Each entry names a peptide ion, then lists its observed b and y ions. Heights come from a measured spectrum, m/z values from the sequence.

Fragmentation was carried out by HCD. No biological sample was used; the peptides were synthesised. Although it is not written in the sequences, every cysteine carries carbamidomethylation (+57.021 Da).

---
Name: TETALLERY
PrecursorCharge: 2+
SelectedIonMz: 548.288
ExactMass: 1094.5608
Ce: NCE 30
mz_array: [865.478, 231.098, 580.309, 693.393, 764.430, 467.225, 332.145, 338.182, 403.182, 347.200, 516.266, 994.520, 457.751, 182.081, 433.243]
intensity_array: [999, 619, 490, 470, 370, 220, 140, 80, 60, 30, 30, 30, 20, 10, 10]
label: ["y7", "b2", "y4", "y5", "y6", "y3", "b3", "y2", "b4", "y5++", "b5", "y8", "b8++", "y1", "y7++"]

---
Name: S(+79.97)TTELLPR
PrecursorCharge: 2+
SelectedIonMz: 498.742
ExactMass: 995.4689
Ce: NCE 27
mz_array: [498.340, 272.172, 385.256, 627.382, 728.430, 175.119, 269.053, 370.101, 364.719, 499.144, 612.228]
intensity_array: [999, 330, 290, 240, 160, 50, 40, 30, 20, 20, 10]
label: ["y4", "y2", "y3", "y5", "y6", "y1", "b2", "b3", "y6++", "b4", "b5"]

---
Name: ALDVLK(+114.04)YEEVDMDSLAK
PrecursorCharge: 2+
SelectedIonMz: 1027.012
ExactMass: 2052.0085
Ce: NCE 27
mz_array: [1299.577, 1136.514, 399.224, 300.155, 1541.715, 754.446, 1007.471, 779.360, 512.308, 878.429, 664.333, 771.361, 1654.799, 827.903, 418.266, 917.509, 218.150, 934.951, 1046.552, 1274.663, 147.113, 185.128, 533.293, 331.234, 877.438, 1175.594]
intensity_array: [999, 490, 460, 440, 380, 360, 290, 270, 230, 220, 190, 170, 160, 150, 140, 130, 100, 100, 80, 80, 70, 70, 70, 60, 50, 50]
label: ["y11", "y10", "b4", "b3", "y12", "b6", "y9", "y7", "b5", "y8", "y6", "y12++", "y13", "y13++", "y4", "b7", "y2", "y15++", "b8", "b10", "y1", "b2", "y5", "y3", "y14++", "b9"]

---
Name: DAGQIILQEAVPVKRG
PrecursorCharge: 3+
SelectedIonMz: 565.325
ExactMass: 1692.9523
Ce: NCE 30
mz_array: [605.369, 556.357, 661.911, 187.071, 548.827, 754.451, 855.505, 492.285, 372.151, 983.563, 1096.647, 244.093, 655.425, 278.682, 485.235, 428.256, 598.320]
intensity_array: [999, 989, 799, 719, 559, 529, 420, 390, 360, 310, 280, 270, 220, 130, 120, 90, 60]
label: ["y11++", "y5", "y12++", "b2", "y10++", "y14++", "y8", "y9++", "b4", "y9", "y10", "b3", "y6", "y5++", "b5", "y8++", "b6"]

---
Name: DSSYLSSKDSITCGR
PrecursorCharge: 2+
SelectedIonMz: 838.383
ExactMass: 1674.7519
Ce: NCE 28
mz_array: [1110.521, 780.870, 808.362, 1023.489, 693.335, 1223.605, 737.354, 693.838, 612.306, 936.457, 453.162, 493.219, 555.764, 290.098, 566.246, 983.432, 392.171, 606.303, 653.278, 232.140, 1070.464, 1183.548, 1386.668, 203.066, 512.248, 868.405, 175.119, 740.310]
intensity_array: [999, 549, 490, 450, 330, 320, 290, 280, 260, 260, 240, 240, 210, 140, 140, 130, 90, 70, 50, 40, 40, 40, 40, 30, 30, 30, 20, 20]
label: ["y10", "y14++", "y7", "y9", "y6", "y11", "y13++", "y12++", "y11++", "y8", "b4", "y4", "y10++", "b3", "b5", "b9", "y3", "y5", "b6", "y2", "b10", "b11", "y12", "b2", "y9++", "b8", "y1", "b7"]

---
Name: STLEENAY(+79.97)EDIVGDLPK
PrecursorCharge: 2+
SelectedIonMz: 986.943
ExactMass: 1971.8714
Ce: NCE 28
mz_array: [1228.550, 529.298, 1413.630, 244.166, 985.520, 1299.587, 628.366, 856.477, 431.214, 1542.672, 357.250, 189.087, 741.451, 147.113, 560.256, 302.171]
intensity_array: [999, 969, 839, 739, 739, 689, 599, 370, 350, 340, 330, 110, 100, 90, 90, 80]
label: ["y10", "y5", "y12", "y2", "y9", "y11", "y6", "y8", "b4", "y13", "y3", "b2", "y7", "y1", "b5", "b3"]

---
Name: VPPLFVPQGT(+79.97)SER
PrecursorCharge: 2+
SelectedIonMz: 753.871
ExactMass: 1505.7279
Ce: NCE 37
mz_array: [197.128, 854.340, 294.181, 175.119, 554.334, 704.337, 391.194]
intensity_array: [999, 949, 879, 859, 779, 719, 649]
label: ["b2", "y7", "b3", "y1", "b5", "y12++", "y3"]

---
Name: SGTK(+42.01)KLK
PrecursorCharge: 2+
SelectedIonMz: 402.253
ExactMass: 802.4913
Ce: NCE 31
mz_array: [147.113, 260.197, 145.061, 558.397, 358.737, 659.445, 330.226, 388.292, 716.466, 657.393]
intensity_array: [999, 589, 509, 460, 450, 430, 300, 240, 230, 160]
label: ["y1", "y2", "b2", "y4", "y6++", "y5", "y5++", "y3", "y6", "b6"]

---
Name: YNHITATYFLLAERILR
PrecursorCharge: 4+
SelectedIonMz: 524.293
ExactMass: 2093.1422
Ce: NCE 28
mz_array: [565.856, 492.322, 647.388, 435.780, 697.911, 379.238, 801.389, 700.341, 415.172, 528.257, 733.430, 629.304, 964.452, 175.119, 377.573, 401.198, 431.927, 279.198, 482.730, 1111.521, 328.550, 343.719, 644.367, 783.954]
intensity_array: [999, 619, 420, 380, 120, 110, 90, 70, 50, 50, 50, 40, 40, 30, 30, 30, 30, 20, 20, 20, 10, 10, 10, 10]
label: ["y9++", "y8++", "y10++", "y7++", "y11++", "y6++", "b7", "b6", "b3", "b4", "y12++", "b5", "b8", "y1", "y9+++", "b7++", "y10+++", "y4++", "b8++", "b9", "y8+++", "y5++", "y16+++", "y13++"]

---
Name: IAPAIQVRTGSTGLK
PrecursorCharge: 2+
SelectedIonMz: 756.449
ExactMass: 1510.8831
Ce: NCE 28
mz_array: [664.388, 699.907, 1046.595, 1327.769, 147.113, 185.128, 353.218, 918.537, 1159.679, 1365.785, 282.181, 580.343, 819.468, 1230.716, 1252.701, 317.218, 466.302, 626.854, 663.367]
intensity_array: [999, 150, 60, 60, 40, 30, 30, 30, 30, 30, 20, 20, 20, 20, 20, 10, 10, 10, 10]
label: ["y13++", "y14++", "y10", "y13", "y1", "b2", "b4", "y9", "y11", "b14", "b3", "y11++", "y8", "y12", "b13", "y3", "b5", "b13++", "y7"]

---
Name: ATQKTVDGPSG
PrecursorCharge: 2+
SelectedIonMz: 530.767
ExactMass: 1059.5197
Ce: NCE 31
mz_array: [801.410, 260.124, 173.092, 888.442, 317.146, 760.384, 744.389, 432.173, 629.362, 495.249, 530.293, 429.246, 444.725, 401.209, 449.735, 632.289, 301.151, 493.251, 531.241, 163.071]
intensity_array: [999, 869, 679, 599, 559, 509, 450, 250, 250, 210, 160, 140, 130, 110, 110, 110, 100, 90, 90, 50]
label: ["b8", "y3", "b2", "y9", "y4", "y8", "b7", "y5", "b6", "y10++", "b5", "b4", "y9++", "b8++", "b9++", "y7", "b3", "b10++", "y6", "y2"]

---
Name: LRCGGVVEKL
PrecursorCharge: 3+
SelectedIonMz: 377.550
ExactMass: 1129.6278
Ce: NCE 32
mz_array: [544.266, 260.197, 389.239, 488.308, 643.334, 487.245, 270.192, 132.102, 244.658, 272.637, 430.223, 500.274, 215.615, 871.445]
intensity_array: [999, 450, 190, 190, 190, 80, 60, 40, 40, 30, 30, 20, 10, 10]
label: ["b5", "y2", "y3", "y4", "b6", "b4", "b2", "y1", "y4++", "b5++", "b3", "b9++", "b3++", "b8"]